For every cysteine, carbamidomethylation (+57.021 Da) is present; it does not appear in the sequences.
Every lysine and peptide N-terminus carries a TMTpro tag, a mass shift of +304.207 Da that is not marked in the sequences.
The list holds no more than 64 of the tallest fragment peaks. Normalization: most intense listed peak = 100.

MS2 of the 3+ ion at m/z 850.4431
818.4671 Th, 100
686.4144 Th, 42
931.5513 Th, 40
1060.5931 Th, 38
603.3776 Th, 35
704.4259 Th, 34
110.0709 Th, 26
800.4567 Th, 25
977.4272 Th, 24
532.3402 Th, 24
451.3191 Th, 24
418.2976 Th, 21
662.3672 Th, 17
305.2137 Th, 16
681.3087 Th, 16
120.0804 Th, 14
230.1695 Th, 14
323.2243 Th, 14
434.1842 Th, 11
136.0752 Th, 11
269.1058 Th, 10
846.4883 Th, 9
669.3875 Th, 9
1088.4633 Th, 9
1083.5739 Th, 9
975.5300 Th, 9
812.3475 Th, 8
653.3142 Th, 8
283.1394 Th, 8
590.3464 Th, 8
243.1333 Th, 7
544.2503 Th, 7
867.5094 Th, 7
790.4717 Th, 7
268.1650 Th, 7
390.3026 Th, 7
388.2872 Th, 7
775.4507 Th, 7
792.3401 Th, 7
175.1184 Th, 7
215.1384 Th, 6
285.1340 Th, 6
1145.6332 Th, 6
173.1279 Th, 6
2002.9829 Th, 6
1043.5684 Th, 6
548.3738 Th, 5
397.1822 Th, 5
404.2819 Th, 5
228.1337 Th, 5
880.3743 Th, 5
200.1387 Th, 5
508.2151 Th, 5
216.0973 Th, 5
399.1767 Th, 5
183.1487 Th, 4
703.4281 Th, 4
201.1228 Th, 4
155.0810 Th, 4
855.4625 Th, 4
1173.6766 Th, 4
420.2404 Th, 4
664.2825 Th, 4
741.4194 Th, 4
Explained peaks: 434.1842 [y3 +HMF], 880.3743 [y7], 977.4272 [y8 +P], 418.2976 [b1 +L], 532.3402 [b2 +N], 603.3776 [b3 +A], 704.4259 [b4 +T], 818.4671 [b5 +N], 931.5513 [b6 +I], 1060.5931 [b7 +E], 1173.6766 [b8 +L], 1088.4633 [y9-NH3], 686.4144 [b4-H2O], 800.4567 [b5-H2O], 1043.5684 [b7-NH3], 390.3026 [a1], 790.4717 [a5], 155.0810 [internal PG], 173.1279 [internal TV-CO], 200.1387 [internal NI-CO], 201.1228 [internal TV], 215.1384 [internal IE-CO], 216.0973 [internal TN], 228.1337 [internal NI], 243.1333 [internal IE], 269.1058 [internal HM], 283.1394 [internal QPG], 285.1340 [internal FH], 397.1822 [internal PGQN], 399.1767 [internal NFH], 544.2503 [internal PGQNF], 681.3087 [internal PGQNFH], 110.0709 [immonium H], 120.0804 [immonium F], 305.2137 [cleaved tag]
Interpretation: LNATNIELATVQPGQNFHMF
Conf.: 99%
Other possibilities: none
PTMs: only the fixed ones | Theoretical neutral mass: 2548.3069 Da | Mass error: +0.2 ppm | Bond coverage: 11 of 19 | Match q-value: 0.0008 | Specificity: one end was not made by the enzyme | Order taken from the database: A9-Q12, G14-F17, H18-F20

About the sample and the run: The sample under study is from Mus musculus. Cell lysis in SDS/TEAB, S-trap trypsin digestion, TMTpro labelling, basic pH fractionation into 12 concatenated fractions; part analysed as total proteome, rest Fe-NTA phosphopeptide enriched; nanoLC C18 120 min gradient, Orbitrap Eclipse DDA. Conditions of this sample: material: chondrocytes; extract: total protein (unenriched); fraction: 09. Proteins were subjected to digestion with trypsin.